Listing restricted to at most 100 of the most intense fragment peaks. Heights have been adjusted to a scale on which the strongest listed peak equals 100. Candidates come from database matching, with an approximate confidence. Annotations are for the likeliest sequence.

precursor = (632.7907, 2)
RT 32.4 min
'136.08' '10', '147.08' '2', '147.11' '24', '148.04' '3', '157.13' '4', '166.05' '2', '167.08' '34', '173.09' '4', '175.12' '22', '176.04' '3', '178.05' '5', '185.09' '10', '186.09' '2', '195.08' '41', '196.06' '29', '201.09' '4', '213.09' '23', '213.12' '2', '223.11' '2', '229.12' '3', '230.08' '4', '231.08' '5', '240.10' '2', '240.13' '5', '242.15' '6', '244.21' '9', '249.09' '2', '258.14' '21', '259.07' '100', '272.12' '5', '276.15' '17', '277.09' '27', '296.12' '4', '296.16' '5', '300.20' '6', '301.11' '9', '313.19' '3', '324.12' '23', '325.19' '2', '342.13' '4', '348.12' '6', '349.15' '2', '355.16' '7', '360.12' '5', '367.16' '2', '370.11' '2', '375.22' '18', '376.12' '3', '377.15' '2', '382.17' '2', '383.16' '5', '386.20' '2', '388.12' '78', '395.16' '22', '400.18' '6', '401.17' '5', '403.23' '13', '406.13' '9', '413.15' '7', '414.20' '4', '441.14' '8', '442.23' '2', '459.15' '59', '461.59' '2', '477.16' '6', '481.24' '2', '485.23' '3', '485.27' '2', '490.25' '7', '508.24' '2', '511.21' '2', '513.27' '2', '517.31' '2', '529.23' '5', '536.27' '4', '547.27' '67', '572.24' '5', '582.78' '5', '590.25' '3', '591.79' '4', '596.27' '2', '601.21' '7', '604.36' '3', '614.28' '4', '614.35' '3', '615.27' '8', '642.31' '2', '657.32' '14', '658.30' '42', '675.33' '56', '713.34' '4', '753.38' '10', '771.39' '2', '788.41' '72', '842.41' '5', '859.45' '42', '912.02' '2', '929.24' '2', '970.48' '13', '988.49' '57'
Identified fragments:
147.11 → y1
173.09 → internal-EA-CO
186.09 → internal-QG
201.09 → internal-EA
213.09 → b2-CH4SO
229.12 → internal-VE
242.15 → internal-LQ
249.09 → a2
258.14 → y2-H2O
259.07 → b2-H2O
272.12 → internal-GDV
276.15 → y2
277.09 → b2
301.11 → internal-QGD
313.19 → internal-ALQ
342.13 → b3-CH4SO
348.12 → internal-M[Oxidation]EA
375.22 → y3
386.20 → y7-NH3++
388.12 → b3-H2O
400.18 → internal-QGDV
401.17 → internal-GDVE
406.13 → b3
414.20 → internal-LQGD
442.23 → internal-EALQ
459.15 → b4-H2O
477.16 → b4
490.25 → y4
547.27 → y5
572.24 → b5-H2O
590.25 → b5
657.32 → y6-H2O
658.30 → y6-NH3
675.33 → y6
771.39 → y7-NH3
788.41 → y7
859.45 → y8
970.48 → y9-H2O
988.49 → y9
Putative IDs:
#1 EM[Oxidation]EALQGDVEK: high
Modifications: oxidation on M2; Formula: C51H85N13O22S; Monoisotopic mass: 1263.5653 Da; Precursor error: +1.2 ppm; Share of listed intensity explained: 68%; From protein: Cortexillin, putative (EHI_104560, B1N341); Order not shown by the fragments: E1-M2

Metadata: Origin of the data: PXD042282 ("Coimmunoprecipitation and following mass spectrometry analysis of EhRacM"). In terms of species, the sample is from Entamoeba histolytica HM-1:IMSS. Conditions of this sample: strain: HM-1:IMSS; material: trophozoites; genotype: HA-EhRacM overexpression; treatment: DSP crosslinking; medium: BIS medium; extract: anti-HA co-immunoprecipitation eluate. The proteins underwent trypsin digestion. Acquisition was done on Orbitrap Fusion Lumos.